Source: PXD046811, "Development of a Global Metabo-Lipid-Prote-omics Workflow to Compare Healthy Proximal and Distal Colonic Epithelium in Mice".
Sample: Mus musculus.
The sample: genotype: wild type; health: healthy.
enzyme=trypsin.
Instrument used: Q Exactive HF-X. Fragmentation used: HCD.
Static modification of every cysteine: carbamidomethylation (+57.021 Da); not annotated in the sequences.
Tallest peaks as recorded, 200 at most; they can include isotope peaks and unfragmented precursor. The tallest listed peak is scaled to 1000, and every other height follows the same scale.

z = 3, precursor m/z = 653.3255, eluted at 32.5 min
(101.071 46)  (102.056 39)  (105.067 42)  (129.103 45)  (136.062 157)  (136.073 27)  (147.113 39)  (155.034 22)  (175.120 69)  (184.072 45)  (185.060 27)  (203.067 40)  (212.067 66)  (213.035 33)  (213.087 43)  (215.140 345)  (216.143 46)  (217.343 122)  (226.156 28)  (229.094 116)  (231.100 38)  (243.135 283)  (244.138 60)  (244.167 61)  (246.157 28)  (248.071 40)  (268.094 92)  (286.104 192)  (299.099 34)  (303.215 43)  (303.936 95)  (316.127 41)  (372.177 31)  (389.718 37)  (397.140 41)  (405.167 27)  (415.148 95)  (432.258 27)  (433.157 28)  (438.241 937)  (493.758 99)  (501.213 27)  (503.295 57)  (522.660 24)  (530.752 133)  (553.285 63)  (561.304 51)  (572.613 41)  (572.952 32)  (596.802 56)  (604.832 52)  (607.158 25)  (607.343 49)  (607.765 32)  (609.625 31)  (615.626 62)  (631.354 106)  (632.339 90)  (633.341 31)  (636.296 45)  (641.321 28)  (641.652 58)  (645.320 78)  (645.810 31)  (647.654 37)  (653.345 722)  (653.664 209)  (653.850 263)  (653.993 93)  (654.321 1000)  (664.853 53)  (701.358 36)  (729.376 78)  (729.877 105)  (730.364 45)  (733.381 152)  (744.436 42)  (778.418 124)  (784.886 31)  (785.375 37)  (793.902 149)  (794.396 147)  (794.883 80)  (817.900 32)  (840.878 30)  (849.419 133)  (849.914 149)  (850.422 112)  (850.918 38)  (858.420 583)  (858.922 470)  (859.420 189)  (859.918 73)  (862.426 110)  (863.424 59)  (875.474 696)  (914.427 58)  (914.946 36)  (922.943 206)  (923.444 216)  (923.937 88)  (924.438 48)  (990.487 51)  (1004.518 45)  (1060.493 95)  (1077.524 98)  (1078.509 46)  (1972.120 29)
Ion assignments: 147.113 is y1, 303.215 is y2, 432.258 is y3, 503.295 is y4, 631.354 is y5, 744.436 is y6, 607.343 is y10++, 664.853 is y11++, 729.376 is y12++, 793.902 is y13++, 858.420 is y14++, 572.613 is y14+++, 922.943 is y15++, 243.135 is b2, 372.177 is b3, 607.765 is b10++, 129.103 is y1-H2O, 784.886 is y13-H2O++, 849.419 is y14-H2O++, 914.427 is y15-NH3++, 215.140 is a2, 647.654 is precursor-NH3+++, 101.071 is imm(Q), 102.056 is imm(E), 216.143 is a2 13C, 244.138 is b2 13C, 572.952 is y14+++ 13C, 729.877 is y12++ 13C, 849.914 is y14-H2O++ 13C, 850.422 is y14-H2O++ 13C2, 850.918 is y14-H2O++ 13C3, 858.922 is y14++ 13C, 859.420 is y14++ 13C2, 859.918 is y14++ 13C3, 923.444 is y15++ 13C
ID: LEEEEDRGQQLQAERK
Reliability: confident
PTMs: none
Chemical formula: C79H132N26O32
Mass error: +2.3 ppm
Matched intensity: 34%
Protein: Myosin-11 (Myh11, Q69ZX3)
Position in protein: 943-958
Taxon: Mus musculus
Order taken from the database: R7-Q10
Probable second peptide in the scan: NNSQETASDIAR/2 at m/z 653.30, with 175.120 is y1, 229.094 is b2, 246.157 is y2, 316.127 is b3, 561.304 is y5, 632.339 is y6, 733.381 is y7, 862.426 is y8, 990.487 is y9, 1077.524 is y10